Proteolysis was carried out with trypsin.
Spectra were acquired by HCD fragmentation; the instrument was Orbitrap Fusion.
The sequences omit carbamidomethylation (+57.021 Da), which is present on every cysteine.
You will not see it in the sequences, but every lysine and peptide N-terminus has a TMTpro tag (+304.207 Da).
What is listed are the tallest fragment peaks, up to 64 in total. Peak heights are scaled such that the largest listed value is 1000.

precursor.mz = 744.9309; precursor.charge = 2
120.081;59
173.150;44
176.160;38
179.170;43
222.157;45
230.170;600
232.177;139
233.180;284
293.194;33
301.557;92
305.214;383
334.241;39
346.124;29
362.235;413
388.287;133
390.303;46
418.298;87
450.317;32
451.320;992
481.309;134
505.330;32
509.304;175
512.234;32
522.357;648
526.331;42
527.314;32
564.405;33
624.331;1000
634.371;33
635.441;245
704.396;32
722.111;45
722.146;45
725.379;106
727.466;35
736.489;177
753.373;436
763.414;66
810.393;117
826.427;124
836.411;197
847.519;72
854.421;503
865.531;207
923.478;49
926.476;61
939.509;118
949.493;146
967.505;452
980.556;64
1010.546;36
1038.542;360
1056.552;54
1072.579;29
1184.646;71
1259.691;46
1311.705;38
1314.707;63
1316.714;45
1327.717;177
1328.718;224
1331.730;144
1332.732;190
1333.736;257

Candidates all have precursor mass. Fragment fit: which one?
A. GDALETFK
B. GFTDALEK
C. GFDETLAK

The answer is C. Matched b and y ions: 3 for A, 6 for B and 13 for C.

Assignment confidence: 99%
Fragment annotation:
- 120.081: imm(F)
- 305.214: whole tag
- 334.241: a1
- 346.124: int(DET)
- 362.235: b1
- 451.320: y1
- 481.309: a2
- 505.330: y2-NH3
- 509.304: b2
- 522.357: y2
- 624.331: b3
- 635.441: y3
- 725.379: a4
- 736.489: y4
- 753.373: b4
- 826.427: a5
- 836.411: b5-H2O
- 847.519: y5-H2O
- 854.421: b5
- 865.531: y5
- 939.509: a6
- 949.493: b6-H2O
- 967.505: b6
- 980.556: y6
- 1010.546: a7
- 1038.542: b7